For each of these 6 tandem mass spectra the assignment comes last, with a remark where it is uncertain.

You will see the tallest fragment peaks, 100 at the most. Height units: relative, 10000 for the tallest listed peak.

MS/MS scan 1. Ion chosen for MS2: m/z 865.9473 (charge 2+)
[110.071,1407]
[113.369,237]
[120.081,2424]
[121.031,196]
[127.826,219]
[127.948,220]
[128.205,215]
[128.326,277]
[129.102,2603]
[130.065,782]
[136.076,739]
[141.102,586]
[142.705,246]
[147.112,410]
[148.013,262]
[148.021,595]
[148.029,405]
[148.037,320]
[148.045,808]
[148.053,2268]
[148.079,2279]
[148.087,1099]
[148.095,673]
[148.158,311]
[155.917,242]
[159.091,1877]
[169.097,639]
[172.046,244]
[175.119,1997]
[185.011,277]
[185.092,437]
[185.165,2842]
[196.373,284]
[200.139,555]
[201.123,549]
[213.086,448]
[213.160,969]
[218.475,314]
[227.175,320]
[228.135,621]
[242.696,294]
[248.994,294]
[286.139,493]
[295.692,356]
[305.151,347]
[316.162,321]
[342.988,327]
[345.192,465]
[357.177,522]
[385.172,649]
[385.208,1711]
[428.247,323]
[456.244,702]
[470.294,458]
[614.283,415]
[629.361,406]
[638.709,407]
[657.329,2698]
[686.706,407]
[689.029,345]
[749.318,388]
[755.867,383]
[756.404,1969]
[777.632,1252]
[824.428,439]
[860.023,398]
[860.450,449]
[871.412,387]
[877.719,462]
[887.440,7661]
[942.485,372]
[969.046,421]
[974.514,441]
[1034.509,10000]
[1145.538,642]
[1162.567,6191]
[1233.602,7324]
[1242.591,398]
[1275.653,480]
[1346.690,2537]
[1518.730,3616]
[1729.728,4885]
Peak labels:
175.12 → y1+ +R
657.33 → y6+
756.40 → y7+ +V
887.44 → y8+ +M
1034.51 → y9+ +F
1162.57 → y10+ +Q
1233.60 → y11+ +A
1346.69 → y12+ +L
1518.73 → y14+ +GD
213.16 → b2+ +IV
385.21 → b4+ +GD
1145.54 → y10-NH3+
185.17 → a2+
200.14 → int VQ-CO
201.12 → int LS
228.14 → int VQ
286.14 → int GDL
357.18 → int GDLA
120.08 → imm(F)
Sequences that fit:
- IVGDLAQFMVQN[-17.0265]GLSR (prob. 0.50)
- IVGDLAQFMVQ[-17.0265]NGLSR (prob. 0.20)
Localization is not certain.

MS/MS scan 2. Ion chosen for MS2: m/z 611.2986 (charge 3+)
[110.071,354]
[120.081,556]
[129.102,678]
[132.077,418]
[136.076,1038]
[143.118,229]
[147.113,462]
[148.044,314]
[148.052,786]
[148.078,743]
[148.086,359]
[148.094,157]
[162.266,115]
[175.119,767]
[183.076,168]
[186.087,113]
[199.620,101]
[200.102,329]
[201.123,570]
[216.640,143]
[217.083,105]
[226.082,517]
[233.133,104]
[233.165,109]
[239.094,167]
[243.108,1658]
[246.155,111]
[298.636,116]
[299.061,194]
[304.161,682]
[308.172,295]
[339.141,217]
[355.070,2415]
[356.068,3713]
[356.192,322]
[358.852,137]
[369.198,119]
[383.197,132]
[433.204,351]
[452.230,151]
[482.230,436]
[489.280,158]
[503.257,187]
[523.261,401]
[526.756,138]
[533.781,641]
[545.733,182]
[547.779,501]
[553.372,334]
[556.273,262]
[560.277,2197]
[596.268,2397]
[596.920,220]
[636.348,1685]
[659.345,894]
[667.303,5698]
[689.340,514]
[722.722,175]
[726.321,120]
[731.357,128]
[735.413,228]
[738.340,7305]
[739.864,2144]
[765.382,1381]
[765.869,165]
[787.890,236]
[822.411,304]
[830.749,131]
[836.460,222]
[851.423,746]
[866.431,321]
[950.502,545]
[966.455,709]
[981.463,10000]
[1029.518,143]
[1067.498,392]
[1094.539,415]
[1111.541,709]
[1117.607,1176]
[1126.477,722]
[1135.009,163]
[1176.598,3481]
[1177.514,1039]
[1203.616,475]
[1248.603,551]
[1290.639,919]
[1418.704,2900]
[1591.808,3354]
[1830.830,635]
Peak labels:
175.12 → y1+ +R
304.16 → y2+ +E
433.20 → y3+ +E
596.27 → y4+ +Y
298.64 → y4++
667.30 → y5+ +A
738.34 → y6+ +A
851.42 → y7+ +I
966.46 → y8+ +D
1067.50 → y9+ +T
523.26 → b4+
636.35 → b5+ +I
765.38 → b6+ +E
383.20 → b6++
866.43 → b7+ +T
981.46 → b8+ +D
1094.54 → b9+ +I
547.78 → b9++
482.23 → b8-H2O++
217.08 → int TD
110.07 → imm(H)
136.08 → imm(Y)
Sequences that fit:
- KH[+57.0215]EAIETDIAAYEER (prob. 0.65)
- KHE[+57.0215]AIETDIAAYEER (prob. 0.05)
Localization is not certain.

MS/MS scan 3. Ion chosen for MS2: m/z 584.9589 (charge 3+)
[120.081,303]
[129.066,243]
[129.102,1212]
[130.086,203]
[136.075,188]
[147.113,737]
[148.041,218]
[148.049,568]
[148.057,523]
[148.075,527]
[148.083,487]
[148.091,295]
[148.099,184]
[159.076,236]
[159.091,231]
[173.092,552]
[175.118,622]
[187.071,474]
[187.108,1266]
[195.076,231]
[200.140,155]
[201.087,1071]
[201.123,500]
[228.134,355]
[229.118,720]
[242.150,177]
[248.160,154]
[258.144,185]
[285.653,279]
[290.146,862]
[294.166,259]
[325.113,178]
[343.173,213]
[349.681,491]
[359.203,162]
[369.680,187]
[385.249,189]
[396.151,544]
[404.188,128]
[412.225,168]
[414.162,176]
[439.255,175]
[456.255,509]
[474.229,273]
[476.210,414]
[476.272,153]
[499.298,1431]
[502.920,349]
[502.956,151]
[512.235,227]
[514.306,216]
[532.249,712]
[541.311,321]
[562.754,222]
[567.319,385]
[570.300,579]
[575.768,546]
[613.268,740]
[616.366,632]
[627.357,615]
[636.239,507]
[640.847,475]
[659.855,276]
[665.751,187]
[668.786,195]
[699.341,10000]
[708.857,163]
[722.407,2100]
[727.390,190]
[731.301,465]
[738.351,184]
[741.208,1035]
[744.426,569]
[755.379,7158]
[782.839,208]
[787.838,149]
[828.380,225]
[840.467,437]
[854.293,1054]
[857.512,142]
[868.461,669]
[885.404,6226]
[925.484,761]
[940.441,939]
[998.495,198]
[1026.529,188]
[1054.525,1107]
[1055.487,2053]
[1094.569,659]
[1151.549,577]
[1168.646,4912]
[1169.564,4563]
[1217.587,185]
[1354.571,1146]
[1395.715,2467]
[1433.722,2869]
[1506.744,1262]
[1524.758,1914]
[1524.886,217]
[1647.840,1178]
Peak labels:
175.12 → y1+ +R
359.20 → y3+ +PS
474.23 → y4+ +S[+27.9949]
699.34 → y6+ +PQ
828.38 → y7+ +E
885.40 → y8+ +G
998.50 → y9+ +I
343.17 → b3+ +RAD
456.26 → b4+ +L
570.30 → b5+ +N
285.65 → b5++
349.68 → b6++ +Q
755.38 → b7+ +G
868.46 → b8+ +I
925.48 → b9+ +G
1054.53 → b10+ +E
738.35 → b7-NH3+
369.68 → b7-NH3++
840.47 → a8+
1026.53 → a10+
228.13 → int GIG
Sequences that fit:
- RADLNQGIGEPQS[+27.9949]PSR (prob. 0.60)
- RADLNQGIGEPQSPS[+27.9949]R (prob. 0.30)
Localization is not certain.

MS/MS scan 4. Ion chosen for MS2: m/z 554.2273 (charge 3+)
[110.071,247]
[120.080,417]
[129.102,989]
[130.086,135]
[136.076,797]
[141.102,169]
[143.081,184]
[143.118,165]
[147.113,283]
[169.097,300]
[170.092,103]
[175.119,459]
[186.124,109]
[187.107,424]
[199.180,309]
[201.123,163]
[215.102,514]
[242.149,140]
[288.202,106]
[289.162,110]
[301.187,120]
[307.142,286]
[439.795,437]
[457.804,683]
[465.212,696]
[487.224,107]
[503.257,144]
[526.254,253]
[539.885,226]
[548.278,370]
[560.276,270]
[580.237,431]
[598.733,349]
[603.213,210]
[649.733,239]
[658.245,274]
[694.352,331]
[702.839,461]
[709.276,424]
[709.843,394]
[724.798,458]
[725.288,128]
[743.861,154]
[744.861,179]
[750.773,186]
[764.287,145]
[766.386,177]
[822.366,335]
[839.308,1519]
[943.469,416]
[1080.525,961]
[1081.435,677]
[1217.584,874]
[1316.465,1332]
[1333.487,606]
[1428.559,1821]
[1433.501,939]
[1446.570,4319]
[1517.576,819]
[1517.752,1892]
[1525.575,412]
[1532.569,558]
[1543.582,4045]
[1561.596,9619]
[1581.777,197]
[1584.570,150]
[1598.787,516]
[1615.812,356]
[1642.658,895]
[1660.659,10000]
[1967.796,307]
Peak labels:
147.11 → y1+ +K
307.14 → y2+ +C[+57.0215]
465.21 → y4+ +GT
580.24 → y5+ +D
709.28 → y6+ +E
822.37 → y7+ +L
603.21 → y10++ +TE[+37.9469]D
1333.49 → y11+ +Q
1446.57 → y12+ +I
1561.60 → y13+ +D
215.10 → b2+ +VD
839.31 → b7+
1081.44 → b9+ +LE
129.10 → y1-H2O+
130.09 → y1-NH3+
1316.47 → y11-NH3+
658.25 → y11-H2O++
1428.56 → y12-H2O+
1543.58 → y13-H2O+
187.11 → a2+
1660.66 → precursor+
242.15 → int IQ
Sequences that fit:
- VDIQTEDLEDGTC[+57.0215]K with a calcium ion in place of two protons (+37.947 Da) (unlocalised) (prob. 0.90)

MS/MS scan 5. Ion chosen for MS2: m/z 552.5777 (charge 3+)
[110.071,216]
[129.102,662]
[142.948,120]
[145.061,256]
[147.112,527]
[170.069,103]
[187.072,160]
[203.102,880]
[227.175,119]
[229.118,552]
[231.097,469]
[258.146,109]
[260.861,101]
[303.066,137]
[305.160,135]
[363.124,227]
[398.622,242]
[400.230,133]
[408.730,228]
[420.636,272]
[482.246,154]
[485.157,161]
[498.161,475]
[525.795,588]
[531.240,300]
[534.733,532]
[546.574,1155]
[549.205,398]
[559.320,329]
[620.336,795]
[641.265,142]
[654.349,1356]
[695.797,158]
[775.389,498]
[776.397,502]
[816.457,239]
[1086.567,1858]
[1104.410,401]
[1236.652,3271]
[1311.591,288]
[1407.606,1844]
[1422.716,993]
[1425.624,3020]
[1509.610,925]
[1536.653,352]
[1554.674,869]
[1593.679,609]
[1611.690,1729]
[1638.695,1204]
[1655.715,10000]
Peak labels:
147.11 → y1+ +K
559.32 → y5+
816.46 → y7+ +EK
408.73 → y7++
1311.59 → y11+
1425.62 → y12+ +N
1554.67 → y13+ +E
231.10 → b2+ +TE
549.21 → b9++
1509.61 → b13+
129.10 → y1-H2O+
1407.61 → y12-H2O+
1536.65 → y13-H2O+
203.10 → a2+
546.57 → precursor-H2O+++
1655.72 → precursor+
Sequences that fit:
- TENLNDDEKLNNAK with a calcium ion in place of two protons (+37.947 Da) (unlocalised) (prob. 0.40)

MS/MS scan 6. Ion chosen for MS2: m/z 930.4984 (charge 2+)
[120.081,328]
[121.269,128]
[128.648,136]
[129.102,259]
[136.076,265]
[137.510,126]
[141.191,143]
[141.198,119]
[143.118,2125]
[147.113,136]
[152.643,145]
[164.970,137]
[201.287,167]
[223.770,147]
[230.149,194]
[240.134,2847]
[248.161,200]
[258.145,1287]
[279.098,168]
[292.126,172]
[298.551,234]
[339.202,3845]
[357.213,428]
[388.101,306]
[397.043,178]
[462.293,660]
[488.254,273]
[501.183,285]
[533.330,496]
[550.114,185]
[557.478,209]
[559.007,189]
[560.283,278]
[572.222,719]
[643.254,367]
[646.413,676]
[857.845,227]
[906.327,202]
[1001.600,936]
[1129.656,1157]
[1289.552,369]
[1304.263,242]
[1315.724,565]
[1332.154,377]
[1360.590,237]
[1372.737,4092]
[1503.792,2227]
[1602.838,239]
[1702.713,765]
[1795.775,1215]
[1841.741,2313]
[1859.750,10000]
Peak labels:
147.11 → y1+ +K
248.16 → y2+ +T
462.29 → y4+ +TI
533.33 → y5+ +A
646.41 → y6+ +L
1001.60 → y10+
1129.66 → y11+ +Q
1315.72 → y13+ +GE
1372.74 → y14+ +G
1503.79 → y15+ +M
1602.84 → y16+ +V
258.15 → b2+ +[+57.0215]-IS
357.21 → b3+ +V
488.25 → b4+ +M
129.10 → y1-H2O+
240.13 → b2-H2O+
339.20 → b3-H2O+
143.12 → a1+
230.15 → a2+
Sequences that fit:
- [+57.0215]-ISVMGGEQAANVLATITK (prob. 0.65)

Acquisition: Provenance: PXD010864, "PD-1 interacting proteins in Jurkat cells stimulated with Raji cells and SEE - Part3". Sample species: Homo sapiens. Affinity purification-mass spectrometry of Twin-Strep-tagged PD-1 expressed in Jurkat T cells to define the PD-1 interactome after contact with Raji B cells, with or without PD-L1 and the superantigen SEE. Cells were lysed before or 2 and 5 min after contact, with untagged PD-1 Jurkat cells as specificity controls, in three biological replicates. The runs here are peak lists from data-dependent runs used for spectral library building. The proteins had been digested by trypsin. Source instrument: Orbitrap Fusion Lumos. Multiply charged fragments may be listed at their singly charged m/z, since the data were charge-deconvoluted.